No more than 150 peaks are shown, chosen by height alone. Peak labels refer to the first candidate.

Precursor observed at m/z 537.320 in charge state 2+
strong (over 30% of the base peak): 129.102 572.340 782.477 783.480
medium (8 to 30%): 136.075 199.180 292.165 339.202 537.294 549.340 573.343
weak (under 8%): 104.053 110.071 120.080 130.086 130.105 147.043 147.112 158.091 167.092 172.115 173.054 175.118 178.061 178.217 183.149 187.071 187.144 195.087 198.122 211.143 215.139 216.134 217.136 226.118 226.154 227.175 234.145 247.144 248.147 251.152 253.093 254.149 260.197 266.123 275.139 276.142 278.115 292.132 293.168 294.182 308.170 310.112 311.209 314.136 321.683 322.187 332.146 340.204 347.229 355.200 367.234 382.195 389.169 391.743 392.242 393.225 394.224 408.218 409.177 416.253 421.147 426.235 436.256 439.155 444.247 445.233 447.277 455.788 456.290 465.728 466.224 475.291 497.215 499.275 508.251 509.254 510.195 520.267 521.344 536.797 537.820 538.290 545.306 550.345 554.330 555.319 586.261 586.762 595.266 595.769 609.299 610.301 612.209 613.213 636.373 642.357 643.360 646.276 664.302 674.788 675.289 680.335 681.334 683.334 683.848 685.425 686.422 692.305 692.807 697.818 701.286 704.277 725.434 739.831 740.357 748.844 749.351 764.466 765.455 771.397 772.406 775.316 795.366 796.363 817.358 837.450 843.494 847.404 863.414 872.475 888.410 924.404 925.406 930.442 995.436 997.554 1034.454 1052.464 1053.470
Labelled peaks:
* 129.102 = y_1-H2O
* 130.086 = y_1-NH3
* 130.105 = y_1-H2O isotope
* 136.075 = immonium Y
* 147.112 = y_1
* 183.149 = int(PL-CO)
* 198.122 = int(PQ-CO)
* 211.143 = int(PL)
* 216.134 = y_2-H2O
* 226.118 = int(PQ)
* 226.154 = int(KP)
* 234.145 = y_2
* 275.139 = b_2-NH3
* 276.142 = b_2-NH3 isotope
* 292.165 = b_2
* 293.168 = b_2 isotope
* 339.202 = int(LPQ)
* 340.204 = int(LPQ) isotope
* 347.229 = y_3
* 391.743 = y_7(2+)
* 392.242 = y_7(2+) isotope
* 426.235 = int(PQIS)
* 436.256 = int(PLPQ)
* 447.277 = y_8-NH3(2+)
* 455.788 = y_8(2+)
* 456.290 = y_8(2+) isotope
* 475.291 = y_4
* 549.340 = int(PLPQI)
* 550.345 = int(PLPQI) isotope
* 554.330 = y_5-H2O
* 555.319 = y_5-NH3
* 572.340 = y_5
* 573.343 = y_5 isotope
* 636.373 = int(PLPQIS)
* 685.425 = y_6
* 686.422 = y_6 isotope
* 764.466 = y_7-H2O
* 765.455 = y_7-NH3
* 782.477 = y_7
* 783.480 = y_7 isotope
Assignment: YKPLPQISK
Confidence: 99%
Modified residues: none
Chemical formula: C51H84N12O13
Share of listed intensity explained: 71%
Precursor neutral mass: 1072.625 Da
Residues the ladder does not order: none

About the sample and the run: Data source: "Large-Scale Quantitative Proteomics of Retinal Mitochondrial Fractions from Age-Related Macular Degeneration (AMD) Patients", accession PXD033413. Sample species: Homo sapiens. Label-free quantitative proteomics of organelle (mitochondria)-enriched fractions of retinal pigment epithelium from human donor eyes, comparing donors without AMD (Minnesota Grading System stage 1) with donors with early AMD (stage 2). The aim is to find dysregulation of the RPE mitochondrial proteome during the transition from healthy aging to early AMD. The sample: material: retinal pigment epithelium, organelle-enriched fraction; clinical group: early AMD (Minnesota Grading System stage 2). Protease for the digest: trypsin. Tandem mass spectra were obtained on Orbitrap Fusion Lumos.